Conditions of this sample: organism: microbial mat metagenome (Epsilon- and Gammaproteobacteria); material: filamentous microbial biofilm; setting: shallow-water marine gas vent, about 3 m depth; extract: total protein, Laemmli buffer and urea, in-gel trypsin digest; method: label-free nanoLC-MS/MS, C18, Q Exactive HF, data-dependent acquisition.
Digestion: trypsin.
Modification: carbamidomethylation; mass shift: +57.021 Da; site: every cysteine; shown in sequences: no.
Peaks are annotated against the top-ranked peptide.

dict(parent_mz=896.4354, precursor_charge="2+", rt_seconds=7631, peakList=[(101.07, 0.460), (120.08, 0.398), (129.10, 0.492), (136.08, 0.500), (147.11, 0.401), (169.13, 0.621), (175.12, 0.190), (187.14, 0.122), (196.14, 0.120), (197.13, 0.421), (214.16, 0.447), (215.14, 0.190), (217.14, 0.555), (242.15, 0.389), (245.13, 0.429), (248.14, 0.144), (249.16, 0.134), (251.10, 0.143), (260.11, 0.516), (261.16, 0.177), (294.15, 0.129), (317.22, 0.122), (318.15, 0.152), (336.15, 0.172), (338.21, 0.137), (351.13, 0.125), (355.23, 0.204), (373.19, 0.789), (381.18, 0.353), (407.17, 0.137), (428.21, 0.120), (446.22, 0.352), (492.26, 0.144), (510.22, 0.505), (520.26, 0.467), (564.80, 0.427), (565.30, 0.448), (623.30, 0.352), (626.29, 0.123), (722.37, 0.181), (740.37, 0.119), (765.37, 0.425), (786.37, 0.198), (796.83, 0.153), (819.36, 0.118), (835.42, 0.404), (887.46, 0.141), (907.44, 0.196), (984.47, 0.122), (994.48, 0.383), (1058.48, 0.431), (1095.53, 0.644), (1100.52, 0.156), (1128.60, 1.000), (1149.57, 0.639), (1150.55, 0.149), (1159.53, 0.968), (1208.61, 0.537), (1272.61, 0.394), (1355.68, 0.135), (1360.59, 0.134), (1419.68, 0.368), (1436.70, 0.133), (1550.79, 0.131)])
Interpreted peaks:
y1 147.11
y2 294.15
y3 381.18
y4 510.22
y5 623.30
y6 786.37
y9 1058.48
y10 1159.53
y11 1272.61
y12 1419.68
b2 245.13
b3 373.19
b4 520.26
y1-H2O 129.10
y4-CH4SO 446.22
y6-CH4SO 722.37
y9-CH4SO 994.48
y10-CH4SO 1095.53
y11-CH4SO 1208.61
y12-CH4SO 1355.68
y13-H2O 2+ 765.37
a2 217.14
a4 492.26
int(MQF) 407.17
imm(Q) 101.07
imm(F) 120.08
imm(Y) 136.08
Proposed peptides: {"LMQFLTSNAYIESM[Oxidation]K": 0.99}
Molecular formula: C79H126N18O25S2; Theoretical neutral mass: 1790.8583 Da; Error: -1.1 ppm; Cleavages seen: 11 of 14; Measured neutral mass: 1790.856 Da; Residues the ladder does not order: L1-M2, S7-A9